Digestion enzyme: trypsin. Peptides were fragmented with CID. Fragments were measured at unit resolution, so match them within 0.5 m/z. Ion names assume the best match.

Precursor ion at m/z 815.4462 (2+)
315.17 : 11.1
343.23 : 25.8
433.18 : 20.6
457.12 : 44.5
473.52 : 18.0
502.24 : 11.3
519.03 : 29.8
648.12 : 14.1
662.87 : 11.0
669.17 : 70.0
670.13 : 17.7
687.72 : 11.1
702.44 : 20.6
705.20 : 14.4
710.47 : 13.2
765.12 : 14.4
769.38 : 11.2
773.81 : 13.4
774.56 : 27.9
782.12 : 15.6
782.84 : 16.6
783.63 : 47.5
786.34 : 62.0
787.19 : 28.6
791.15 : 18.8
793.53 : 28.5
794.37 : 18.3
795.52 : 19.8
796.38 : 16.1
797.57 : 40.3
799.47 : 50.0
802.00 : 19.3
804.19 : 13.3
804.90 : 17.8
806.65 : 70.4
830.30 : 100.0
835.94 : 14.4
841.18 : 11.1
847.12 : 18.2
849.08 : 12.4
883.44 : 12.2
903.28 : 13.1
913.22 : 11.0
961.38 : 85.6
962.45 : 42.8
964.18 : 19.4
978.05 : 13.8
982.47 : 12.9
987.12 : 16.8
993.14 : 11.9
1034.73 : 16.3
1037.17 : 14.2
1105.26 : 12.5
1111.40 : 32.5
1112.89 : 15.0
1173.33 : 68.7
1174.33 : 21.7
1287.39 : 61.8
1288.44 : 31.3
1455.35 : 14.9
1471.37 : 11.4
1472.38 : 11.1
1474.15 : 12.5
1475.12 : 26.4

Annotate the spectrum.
{"y4": 519.03, "y5 +E": 648.12, "y8 +LTV": 961.38, "y10 +PD": 1173.33, "y11 +N": 1287.39, "b1 +(tmt)-I": 343.23, "b2 +N": 457.12, "b4 +PD": 669.17, "b5 +L": 782.12, "b6 +T": 883.44, "b7 +V": 982.47, "b8 +E": 1111.40, "b5-NH3": 765.12, "a1": 315.17, "precursor-H2O++": 806.65, "b4 iso1": 670.13, "y8 iso1": 962.45, "y10 iso1": 1174.33, "y11 iso1": 1288.44}

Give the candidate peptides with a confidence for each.
(tmt)-INPDLTVENVMR (secure, 99%)

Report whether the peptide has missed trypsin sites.
No, none.

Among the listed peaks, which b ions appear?
b1, b2, b4, b5, b6, b7 and b8.

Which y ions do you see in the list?
y4, y5, y8, y10 and y11.

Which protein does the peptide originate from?
Storkhead-box protein 2 (STOX2, Q9P2F5, Homo sapiens), residues 318 to 329; it is shared, with other genes numbering 1.